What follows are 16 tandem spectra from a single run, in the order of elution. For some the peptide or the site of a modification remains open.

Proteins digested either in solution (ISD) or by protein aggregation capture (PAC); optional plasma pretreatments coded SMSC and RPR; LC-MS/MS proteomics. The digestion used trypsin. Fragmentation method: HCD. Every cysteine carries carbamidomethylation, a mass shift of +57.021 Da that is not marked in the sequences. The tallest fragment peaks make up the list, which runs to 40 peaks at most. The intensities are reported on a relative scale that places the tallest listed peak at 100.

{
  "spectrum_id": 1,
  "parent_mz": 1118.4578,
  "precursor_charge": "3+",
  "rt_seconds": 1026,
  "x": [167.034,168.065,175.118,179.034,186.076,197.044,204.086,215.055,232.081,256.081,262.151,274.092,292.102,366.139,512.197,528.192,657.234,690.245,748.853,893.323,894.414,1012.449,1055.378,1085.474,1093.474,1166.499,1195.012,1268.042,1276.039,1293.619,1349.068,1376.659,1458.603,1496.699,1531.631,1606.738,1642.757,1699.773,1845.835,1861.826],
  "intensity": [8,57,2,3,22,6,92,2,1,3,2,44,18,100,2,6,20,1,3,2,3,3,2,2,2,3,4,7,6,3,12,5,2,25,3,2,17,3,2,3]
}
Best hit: VSN[Glycan:HexNAc4Hex5Fuc1NeuAc1]VSCQASVSR (0.90)
Modifications: an N-glycan of composition HexNAc4Hex5Fuc1NeuAc1 on N3
Molecular formula: C129H217N23O77S
Monoisotopic mass: 3352.3492 Da
Neutral mass: 3352.352 Da
Peak identities:
175.118 → y1 +R
262.151 → y2 +S
894.414 → y8
168.065 → HexNAc-2H2O
186.076 → HexNAc-H2O
204.086 → HexNAc
274.092 → NeuAc-H2O
292.102 → NeuAc
366.139 → HexHexNAc
512.197 → HexHexNAcFuc
528.192 → Hex2HexNAc
657.234 → HexHexNAcNeuAc
748.853 → Y1^2
1012.449 → Y4^2
1093.474 → Y5^2
1293.619 → Y0
1496.699 → Y1
1642.757 → Y1+Fuc
1699.773 → Y2
1845.835 → Y2+Fuc
1861.826 → Y3

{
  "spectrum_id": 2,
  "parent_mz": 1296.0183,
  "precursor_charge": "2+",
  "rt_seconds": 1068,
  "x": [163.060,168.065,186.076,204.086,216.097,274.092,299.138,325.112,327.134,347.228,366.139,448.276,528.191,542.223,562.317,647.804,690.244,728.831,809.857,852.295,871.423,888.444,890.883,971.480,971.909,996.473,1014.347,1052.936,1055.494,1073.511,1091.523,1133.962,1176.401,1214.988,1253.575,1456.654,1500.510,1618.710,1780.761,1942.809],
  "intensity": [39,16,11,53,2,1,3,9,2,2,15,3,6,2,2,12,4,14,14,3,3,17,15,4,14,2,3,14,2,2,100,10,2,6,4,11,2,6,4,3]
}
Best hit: not identified
Neutral mass: 2590.022 Da

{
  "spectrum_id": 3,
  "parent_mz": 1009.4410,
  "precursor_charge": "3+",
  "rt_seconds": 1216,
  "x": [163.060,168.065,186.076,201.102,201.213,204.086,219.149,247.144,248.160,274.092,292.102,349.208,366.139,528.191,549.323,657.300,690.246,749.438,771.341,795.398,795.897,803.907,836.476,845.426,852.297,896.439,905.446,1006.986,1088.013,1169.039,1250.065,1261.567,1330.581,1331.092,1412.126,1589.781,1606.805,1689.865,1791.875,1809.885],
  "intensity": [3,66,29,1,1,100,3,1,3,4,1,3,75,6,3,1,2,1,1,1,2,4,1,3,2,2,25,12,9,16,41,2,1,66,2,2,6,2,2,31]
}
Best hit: FVEGSHNSTVSLTTK with an N-glycan of about 1420 Da, composition not settled (0.90)
Neutral mass: 3025.301 Da
Peak identities:
248.160 → y2 +TK
349.208 → y3 +T
549.323 → y5 +SL
749.438 → y7 +TV
836.476 → y8 +S
247.144 → b2 +FV
657.300 → b6
771.341 → b7 +N
219.149 → a2
168.065 → HexNAc-2H2O
186.076 → HexNAc-H2O
204.086 → HexNAc
366.139 → HexHexNAc
528.191 → Hex2HexNAc
803.907 → Y0^2
905.446 → Y1^2
1006.986 → Y2^2
1088.013 → Y3^2
1169.039 → Y4^2
1250.065 → Y5^2
1606.805 → Y0
1809.885 → Y1

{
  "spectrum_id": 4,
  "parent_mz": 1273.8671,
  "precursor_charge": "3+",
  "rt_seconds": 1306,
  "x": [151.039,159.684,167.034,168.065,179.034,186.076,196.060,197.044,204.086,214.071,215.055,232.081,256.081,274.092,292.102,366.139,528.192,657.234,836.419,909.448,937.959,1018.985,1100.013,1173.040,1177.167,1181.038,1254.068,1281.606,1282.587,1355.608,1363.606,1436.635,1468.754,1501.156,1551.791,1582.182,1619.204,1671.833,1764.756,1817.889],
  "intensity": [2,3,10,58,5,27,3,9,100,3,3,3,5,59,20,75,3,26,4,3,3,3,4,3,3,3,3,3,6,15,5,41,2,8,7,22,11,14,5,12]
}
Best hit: no reliable match
Neutral mass: 3818.579 Da

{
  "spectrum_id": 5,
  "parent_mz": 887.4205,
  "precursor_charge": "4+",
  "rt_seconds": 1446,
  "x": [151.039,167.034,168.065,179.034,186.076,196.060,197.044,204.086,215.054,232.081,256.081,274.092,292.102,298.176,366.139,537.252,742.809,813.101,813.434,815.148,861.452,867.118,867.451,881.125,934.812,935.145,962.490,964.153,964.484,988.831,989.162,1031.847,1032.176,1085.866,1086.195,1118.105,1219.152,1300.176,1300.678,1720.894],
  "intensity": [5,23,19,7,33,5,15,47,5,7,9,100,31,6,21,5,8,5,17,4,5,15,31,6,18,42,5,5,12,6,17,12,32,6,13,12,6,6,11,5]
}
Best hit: no peptide assigned
Neutral mass: 3545.653 Da

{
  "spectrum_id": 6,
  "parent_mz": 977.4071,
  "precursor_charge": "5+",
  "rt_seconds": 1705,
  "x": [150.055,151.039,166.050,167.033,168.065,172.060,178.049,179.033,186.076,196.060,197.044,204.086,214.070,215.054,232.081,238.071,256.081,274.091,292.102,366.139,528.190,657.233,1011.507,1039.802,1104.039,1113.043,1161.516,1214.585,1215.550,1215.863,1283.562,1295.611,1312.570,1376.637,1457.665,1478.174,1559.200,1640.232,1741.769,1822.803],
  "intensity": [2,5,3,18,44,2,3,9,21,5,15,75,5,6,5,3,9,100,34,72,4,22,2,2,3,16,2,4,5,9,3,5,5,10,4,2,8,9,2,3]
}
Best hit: no peptide assigned
Neutral mass: 4881.999 Da

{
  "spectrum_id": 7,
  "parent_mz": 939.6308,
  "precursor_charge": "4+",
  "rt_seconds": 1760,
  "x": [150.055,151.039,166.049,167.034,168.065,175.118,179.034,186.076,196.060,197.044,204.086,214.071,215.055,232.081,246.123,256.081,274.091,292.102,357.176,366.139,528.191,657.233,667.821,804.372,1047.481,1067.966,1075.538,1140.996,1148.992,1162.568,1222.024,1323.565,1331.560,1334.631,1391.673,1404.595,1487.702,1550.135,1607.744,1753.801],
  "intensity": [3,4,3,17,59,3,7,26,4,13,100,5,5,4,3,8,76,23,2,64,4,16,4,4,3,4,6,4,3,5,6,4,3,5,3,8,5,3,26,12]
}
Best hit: unidentified
Neutral mass: 3754.494 Da

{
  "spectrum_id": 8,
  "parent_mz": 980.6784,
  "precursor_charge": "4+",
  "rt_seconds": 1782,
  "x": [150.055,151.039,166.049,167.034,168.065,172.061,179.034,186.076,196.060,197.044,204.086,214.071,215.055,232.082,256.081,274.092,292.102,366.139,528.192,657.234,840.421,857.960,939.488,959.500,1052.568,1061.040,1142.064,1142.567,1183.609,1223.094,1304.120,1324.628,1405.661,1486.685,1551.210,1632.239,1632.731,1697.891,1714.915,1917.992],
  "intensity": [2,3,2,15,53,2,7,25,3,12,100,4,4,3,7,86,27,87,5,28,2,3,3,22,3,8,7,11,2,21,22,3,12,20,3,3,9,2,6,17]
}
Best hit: LGTSLSSGHVLMN[Glycan:HexNAc4Hex5NeuAc2]GTLK (0.90)
Modifications: an N-glycan of composition HexNAc4Hex5NeuAc2 on N13
Molecular formula: C157H263N27O85S
Monoisotopic mass: 3918.6808 Da
Neutral mass: 3918.684 Da
Peak identities:
840.421 → b9
939.488 → b10 +V
1052.568 → b11 +L
1183.609 → b12 +M
168.065 → HexNAc-2H2O
186.076 → HexNAc-H2O
204.086 → HexNAc
274.092 → NeuAc-H2O
292.102 → NeuAc
366.139 → HexHexNAc
528.192 → Hex2HexNAc
657.234 → HexHexNAcNeuAc
857.960 → Y0^2
959.500 → Y1^2
1061.040 → Y2^2
1142.064 → Y3^2
1223.094 → Y4^2
1304.120 → Y5^2
1714.915 → Y0
1917.992 → Y1
1142.567 → Y3^2+i

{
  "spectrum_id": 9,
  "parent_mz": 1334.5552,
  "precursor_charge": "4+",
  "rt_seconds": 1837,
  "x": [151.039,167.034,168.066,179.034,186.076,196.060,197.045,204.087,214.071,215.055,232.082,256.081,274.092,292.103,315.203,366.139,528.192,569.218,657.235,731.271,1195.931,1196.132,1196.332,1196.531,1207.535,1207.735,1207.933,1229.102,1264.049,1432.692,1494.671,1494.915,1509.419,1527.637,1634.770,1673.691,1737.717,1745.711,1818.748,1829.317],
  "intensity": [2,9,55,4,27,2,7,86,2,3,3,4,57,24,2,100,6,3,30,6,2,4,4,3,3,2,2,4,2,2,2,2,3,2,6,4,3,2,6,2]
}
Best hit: none found
Neutral mass: 5334.192 Da

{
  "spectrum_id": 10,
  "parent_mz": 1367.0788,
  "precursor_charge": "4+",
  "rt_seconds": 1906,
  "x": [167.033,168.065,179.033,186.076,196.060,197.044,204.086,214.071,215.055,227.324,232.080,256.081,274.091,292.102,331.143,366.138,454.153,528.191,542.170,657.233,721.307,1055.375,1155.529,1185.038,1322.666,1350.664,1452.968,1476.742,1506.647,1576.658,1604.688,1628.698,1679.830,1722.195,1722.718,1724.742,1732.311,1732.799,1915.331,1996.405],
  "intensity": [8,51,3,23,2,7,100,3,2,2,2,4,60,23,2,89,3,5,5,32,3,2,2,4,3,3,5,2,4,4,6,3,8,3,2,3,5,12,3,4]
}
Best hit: not identified
Neutral mass: 5464.286 Da

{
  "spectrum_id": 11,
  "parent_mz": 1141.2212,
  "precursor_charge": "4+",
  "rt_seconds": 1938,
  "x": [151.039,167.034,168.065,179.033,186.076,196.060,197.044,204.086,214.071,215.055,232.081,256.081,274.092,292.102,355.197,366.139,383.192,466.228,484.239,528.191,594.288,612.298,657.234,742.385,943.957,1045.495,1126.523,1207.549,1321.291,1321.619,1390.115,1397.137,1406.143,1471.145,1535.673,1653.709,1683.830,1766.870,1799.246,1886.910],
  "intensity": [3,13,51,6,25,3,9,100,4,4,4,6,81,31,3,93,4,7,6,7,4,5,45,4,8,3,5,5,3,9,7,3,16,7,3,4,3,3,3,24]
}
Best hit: no peptide assigned
Neutral mass: 4560.856 Da

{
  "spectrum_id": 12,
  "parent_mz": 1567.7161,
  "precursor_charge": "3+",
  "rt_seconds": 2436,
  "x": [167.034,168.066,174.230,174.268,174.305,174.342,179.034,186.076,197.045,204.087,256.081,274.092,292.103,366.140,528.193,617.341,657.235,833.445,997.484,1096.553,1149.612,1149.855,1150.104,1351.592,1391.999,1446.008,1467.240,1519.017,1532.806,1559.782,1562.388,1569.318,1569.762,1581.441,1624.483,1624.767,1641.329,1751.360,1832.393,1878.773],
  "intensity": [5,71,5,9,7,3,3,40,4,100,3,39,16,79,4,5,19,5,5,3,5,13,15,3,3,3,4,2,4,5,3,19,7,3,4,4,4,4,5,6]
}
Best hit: no reliable match
Neutral mass: 4700.126 Da

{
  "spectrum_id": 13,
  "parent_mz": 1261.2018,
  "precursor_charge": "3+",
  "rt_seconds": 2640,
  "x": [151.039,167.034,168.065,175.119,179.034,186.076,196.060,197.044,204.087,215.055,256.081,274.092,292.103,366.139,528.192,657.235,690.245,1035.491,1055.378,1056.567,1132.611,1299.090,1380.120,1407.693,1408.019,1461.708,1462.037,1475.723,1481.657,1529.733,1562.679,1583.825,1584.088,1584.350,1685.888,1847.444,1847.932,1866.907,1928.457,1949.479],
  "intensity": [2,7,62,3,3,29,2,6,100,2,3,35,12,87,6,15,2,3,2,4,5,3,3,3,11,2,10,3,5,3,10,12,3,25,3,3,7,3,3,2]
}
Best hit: no peptide assigned
Neutral mass: 3780.584 Da

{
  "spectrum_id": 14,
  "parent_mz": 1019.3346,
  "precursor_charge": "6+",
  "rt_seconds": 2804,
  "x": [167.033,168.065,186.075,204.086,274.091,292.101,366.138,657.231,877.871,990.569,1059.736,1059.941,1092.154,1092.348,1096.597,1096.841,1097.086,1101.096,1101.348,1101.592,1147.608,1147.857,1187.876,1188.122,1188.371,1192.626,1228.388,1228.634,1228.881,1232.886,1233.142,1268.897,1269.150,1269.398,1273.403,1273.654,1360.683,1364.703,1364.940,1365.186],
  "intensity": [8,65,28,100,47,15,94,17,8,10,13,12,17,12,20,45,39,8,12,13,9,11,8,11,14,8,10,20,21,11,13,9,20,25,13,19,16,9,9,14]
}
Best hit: no confident match
Neutral mass: 6109.964 Da

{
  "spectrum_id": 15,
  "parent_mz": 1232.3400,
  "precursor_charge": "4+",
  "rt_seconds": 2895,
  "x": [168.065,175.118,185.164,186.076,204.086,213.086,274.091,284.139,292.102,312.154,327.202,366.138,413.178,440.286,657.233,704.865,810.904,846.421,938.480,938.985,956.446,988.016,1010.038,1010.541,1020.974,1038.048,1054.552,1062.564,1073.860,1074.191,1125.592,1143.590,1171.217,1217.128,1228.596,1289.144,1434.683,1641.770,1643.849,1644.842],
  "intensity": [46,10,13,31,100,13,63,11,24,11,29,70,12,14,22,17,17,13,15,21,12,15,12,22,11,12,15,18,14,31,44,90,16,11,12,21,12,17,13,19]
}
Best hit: none found
Neutral mass: 4925.331 Da

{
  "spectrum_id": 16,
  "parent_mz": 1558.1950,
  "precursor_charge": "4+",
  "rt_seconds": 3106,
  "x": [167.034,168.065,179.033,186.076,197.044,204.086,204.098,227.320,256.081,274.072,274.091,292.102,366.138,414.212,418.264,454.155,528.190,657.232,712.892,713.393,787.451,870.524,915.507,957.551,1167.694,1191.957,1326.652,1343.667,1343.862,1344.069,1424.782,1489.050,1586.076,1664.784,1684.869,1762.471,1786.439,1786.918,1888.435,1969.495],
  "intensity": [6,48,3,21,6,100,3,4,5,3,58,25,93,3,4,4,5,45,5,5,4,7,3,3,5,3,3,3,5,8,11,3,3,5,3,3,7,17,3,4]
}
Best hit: LYHFLLGAWSLN[Glycan:HexNAc5Hex6NeuAc3]ATELDPCPLSPELLGLTK (0.90)
Modifications: an N-glycan of composition HexNAc5Hex6NeuAc3 on N12
Molecular formula: C266H418N44O123S
Monoisotopic mass: 6228.7527 Da
Neutral mass: 6228.751 Da
Peak identities:
418.264 → y4
870.524 → y8
957.551 → y9 +S
1167.694 → y11 +PL
1424.782 → y13 +PC
712.892 → y13^2
414.212 → b3 +LYH
787.451 → b6 +FLL
915.507 → b8 +GA
168.065 → HexNAc-2H2O
186.076 → HexNAc-H2O
204.086 → HexNAc
274.091 → NeuAc-H2O
292.102 → NeuAc
366.138 → HexHexNAc
528.190 → Hex2HexNAc
657.232 → HexHexNAcNeuAc
1684.869 → Y0^2
1786.439 → Y1^2
713.393 → y13^2+i